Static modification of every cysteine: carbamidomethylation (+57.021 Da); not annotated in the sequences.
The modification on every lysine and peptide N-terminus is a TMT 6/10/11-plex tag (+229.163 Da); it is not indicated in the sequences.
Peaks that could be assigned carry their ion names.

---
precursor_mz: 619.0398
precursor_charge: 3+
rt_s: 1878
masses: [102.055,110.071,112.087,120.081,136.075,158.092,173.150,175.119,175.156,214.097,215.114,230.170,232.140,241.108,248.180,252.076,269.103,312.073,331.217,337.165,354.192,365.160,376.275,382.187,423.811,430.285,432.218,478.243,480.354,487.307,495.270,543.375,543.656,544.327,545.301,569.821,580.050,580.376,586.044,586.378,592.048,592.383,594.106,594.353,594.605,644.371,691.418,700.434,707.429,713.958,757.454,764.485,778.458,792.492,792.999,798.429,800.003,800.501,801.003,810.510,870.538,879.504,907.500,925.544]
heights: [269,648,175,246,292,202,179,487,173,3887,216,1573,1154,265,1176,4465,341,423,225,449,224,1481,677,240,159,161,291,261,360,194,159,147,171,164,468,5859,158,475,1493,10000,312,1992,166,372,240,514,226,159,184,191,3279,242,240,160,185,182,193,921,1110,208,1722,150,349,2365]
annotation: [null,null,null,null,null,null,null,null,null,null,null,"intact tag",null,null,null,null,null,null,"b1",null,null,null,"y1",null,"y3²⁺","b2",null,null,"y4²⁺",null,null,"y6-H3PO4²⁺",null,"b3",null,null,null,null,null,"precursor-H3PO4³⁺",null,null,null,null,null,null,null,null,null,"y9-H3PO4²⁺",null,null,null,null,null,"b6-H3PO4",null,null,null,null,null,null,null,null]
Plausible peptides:
#1 TVNQGS[Phospho]LLKK - confident, 99%
Modified residues: phosphorylation on S6; Molecular formula: C71[13C]12H147N17[15N]3O24P; Precursor error: +1.5 ppm; Protein: Prestin (slc26a5, Q7T2C4); Protein positions: 590-599; Species: Danio rerio; Observed mass: 1854.098 Da

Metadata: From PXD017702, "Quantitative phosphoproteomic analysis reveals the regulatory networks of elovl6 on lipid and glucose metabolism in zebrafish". Organism(s): Danio rerio. Conditions of this sample: material: liver; extract: IMAC phosphopeptide enrichment; tmt mix: wild type and elovl6 knockout livers. enzyme=trypsin. Instrument used: Q Exactive Plus. Fragmentation used: HCD.